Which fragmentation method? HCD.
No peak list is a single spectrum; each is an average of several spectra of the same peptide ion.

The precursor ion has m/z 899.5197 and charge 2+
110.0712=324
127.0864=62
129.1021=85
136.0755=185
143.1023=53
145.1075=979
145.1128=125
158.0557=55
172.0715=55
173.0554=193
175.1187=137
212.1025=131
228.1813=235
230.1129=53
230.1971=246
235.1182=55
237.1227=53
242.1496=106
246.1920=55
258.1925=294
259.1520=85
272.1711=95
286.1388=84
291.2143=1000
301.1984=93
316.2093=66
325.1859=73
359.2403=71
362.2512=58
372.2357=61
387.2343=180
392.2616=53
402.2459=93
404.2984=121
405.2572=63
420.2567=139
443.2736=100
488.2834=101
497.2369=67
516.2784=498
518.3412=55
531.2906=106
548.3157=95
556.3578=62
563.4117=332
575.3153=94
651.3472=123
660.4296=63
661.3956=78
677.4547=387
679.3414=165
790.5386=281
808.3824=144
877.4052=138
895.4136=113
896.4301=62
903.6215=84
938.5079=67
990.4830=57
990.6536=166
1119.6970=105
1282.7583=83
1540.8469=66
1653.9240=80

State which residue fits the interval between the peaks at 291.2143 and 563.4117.
For a gap of 272.1974, the match is lysine (K) with an iTRAQ 4-plex tag, with residue mass 272.1970.

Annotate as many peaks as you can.
291.21 (y1) | 563.41 (y2) | 677.45 (y3) | 790.54 (y4) | 903.62 (y5) | 990.65 (y6) | 1119.70 (y7) | 1282.76 (y8) | 1540.85 (y10) | 258.19 (b1) | 387.23 (b2) | 516.28 (b3) | 679.34 (b4) | 808.38 (b5) | 895.41 (b6) | 660.43 (y3-NH3) | 877.41 (b6-H2O) | 990.48 (b7-H2O) | 230.20 (a1) | 359.24 (a2) | 488.28 (a3) | 651.35 (a4) | 136.08 (imm. Y) | 145.11 (tag ion) | 896.43 (b6 iso1)

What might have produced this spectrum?
[+144.1021]-IEEYESIINK[+144.1021]K[+144.1021] - confident, 99%

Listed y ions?
y1, y2, y3, y4, y5, y6, y7, y8 and y10.